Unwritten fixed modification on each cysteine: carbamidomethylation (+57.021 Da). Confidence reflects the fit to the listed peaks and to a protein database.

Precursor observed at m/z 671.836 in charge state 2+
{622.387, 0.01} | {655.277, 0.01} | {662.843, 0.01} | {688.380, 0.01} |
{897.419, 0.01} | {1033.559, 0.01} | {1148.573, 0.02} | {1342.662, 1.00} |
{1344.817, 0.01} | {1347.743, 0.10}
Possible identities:
#1 GHDMK(+86.04)IEVEAK - low
What each peak is:
- 688.380: y6
- 1033.559: y8
- 1148.573: y9
- 655.277: b5
- 897.419: b7
- 662.843: prec-H2O++

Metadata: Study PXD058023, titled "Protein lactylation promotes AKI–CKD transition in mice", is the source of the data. Source organism: Mus musculus. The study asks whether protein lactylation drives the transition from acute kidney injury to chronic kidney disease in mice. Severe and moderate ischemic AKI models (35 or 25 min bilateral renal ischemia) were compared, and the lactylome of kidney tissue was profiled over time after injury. Sample conditions: material: kidney. The peptides come from proteins digested with trypsin. Data were collected on timsTOF Pro. Peaks come from MaxQuant's processed lists, in which most multiply charged fragments are given as 1+.